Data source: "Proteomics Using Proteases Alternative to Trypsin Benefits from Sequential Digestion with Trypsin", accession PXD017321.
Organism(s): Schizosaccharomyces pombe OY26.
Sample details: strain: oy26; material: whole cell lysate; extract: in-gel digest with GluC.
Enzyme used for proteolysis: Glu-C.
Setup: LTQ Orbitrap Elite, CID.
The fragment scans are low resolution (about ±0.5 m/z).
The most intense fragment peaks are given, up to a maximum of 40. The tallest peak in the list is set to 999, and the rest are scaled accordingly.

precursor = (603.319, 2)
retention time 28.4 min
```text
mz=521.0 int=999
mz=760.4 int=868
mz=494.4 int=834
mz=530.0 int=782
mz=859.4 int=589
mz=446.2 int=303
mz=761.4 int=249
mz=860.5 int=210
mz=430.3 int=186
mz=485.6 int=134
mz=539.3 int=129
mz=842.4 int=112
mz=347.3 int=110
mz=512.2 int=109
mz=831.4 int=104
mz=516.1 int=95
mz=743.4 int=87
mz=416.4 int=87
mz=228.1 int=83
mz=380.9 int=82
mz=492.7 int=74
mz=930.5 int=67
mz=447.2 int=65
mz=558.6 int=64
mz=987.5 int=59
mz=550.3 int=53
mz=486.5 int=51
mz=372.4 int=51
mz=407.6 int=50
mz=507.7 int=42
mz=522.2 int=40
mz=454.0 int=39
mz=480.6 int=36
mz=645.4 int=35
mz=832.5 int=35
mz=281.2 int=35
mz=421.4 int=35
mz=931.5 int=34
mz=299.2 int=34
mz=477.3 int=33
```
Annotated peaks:
y3 +KAE 347.3
y4 +V 446.2
y5^2 +D 281.2
y9^2 539.3
b3 +KMR 416.4
b5 +QT 645.4
b6 +D 760.4
b6^2 380.9
b7 +V 859.4
b7^2 430.3
b8 +K 987.5
b8^2 494.4
b9^2 +A 530.0
b6-NH3 743.4
b7-NH3 842.4
b9-H2O^2 521.0
a7 831.4
y4 iso1 447.2
b6 iso1 761.4
b7 iso1 860.5
Best hit: KMRQTDVKAE
Confidence in the match: almost certain, 99%
Molecular formula: C49H88N16O17S | Theoretical neutral mass: 1204.6234 Da | Share of listed intensity explained: 84% | Bonds covered: 7 of 9 | Source protein: Tropomyosin (cdc8, Q02088) | Protein positions: 108-117